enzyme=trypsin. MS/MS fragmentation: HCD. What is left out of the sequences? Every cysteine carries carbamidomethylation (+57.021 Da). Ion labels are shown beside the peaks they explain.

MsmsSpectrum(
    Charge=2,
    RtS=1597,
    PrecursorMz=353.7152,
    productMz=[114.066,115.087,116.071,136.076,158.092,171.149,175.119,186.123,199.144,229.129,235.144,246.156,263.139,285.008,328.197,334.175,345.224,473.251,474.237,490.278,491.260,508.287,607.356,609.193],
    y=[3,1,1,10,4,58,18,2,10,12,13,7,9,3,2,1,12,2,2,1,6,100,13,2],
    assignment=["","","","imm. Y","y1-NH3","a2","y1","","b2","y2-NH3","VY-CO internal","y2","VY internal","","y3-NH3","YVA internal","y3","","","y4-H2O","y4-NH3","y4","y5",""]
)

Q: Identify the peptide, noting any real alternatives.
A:
1. VVYVAR [high, 99%]

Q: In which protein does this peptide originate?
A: Sulfotransferase 1A1 (SULT1A1, P50225), residues 125 to 130; number of other genes with the same peptide: 3.

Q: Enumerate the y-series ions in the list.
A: y1, y2, y3, y4 and y5.

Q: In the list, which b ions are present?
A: b2.

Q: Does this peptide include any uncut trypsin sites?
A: There are none.